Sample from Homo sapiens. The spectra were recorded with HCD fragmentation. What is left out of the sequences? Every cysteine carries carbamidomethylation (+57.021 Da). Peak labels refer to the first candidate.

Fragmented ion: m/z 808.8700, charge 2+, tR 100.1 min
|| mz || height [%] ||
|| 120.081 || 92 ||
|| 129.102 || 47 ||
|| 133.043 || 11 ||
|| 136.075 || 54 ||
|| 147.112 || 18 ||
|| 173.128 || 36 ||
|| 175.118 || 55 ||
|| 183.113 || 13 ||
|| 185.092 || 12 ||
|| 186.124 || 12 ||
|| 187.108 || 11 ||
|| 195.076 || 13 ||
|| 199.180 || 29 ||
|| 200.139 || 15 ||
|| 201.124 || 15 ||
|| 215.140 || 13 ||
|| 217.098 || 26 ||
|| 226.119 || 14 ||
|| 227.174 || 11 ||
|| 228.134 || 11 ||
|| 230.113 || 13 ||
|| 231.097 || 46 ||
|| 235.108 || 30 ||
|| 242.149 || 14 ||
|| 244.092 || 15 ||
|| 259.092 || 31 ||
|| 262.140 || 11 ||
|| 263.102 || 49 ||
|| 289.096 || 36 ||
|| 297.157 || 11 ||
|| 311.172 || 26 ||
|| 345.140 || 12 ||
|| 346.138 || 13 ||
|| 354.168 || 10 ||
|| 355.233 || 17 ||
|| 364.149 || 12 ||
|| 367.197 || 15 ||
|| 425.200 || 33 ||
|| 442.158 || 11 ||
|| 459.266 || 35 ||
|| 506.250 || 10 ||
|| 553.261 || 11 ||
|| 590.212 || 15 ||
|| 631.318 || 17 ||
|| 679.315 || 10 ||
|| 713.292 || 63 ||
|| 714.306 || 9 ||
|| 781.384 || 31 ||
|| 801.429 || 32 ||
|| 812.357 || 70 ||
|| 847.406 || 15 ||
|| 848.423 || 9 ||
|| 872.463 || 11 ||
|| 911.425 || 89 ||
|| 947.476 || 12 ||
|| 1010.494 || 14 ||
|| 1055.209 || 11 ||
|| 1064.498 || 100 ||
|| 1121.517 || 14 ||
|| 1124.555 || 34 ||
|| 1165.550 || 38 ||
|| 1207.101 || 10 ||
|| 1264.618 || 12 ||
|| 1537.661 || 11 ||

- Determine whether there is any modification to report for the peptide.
  No.

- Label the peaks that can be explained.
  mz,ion
120.081,imm(F)
129.102,y_1-H2O
133.043,imm(C(cam))
136.075,imm(Y)
147.112,y_1
235.108,a_2
262.140,y_2
263.102,b_2
345.140,internal-TEN
346.138,b_3-H2O
364.149,b_3
425.200,y_3
553.261,y_4
590.212,b_5-NH3
713.292,y_5
812.357,y_6
911.425,y_7
1010.494,y_8

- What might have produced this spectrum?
  FDTENVVVCQYDK (confidence 0.99)

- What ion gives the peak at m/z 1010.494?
  m/z 1010.494: y_8, the last 8 residues (VVVCQYDK), charge 1+.

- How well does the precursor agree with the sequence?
  m/z (calc) = 808.8667; error = +4.1 ppm.

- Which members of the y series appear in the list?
  y1, y2, y3, y4, y5, y6, y7 and y8.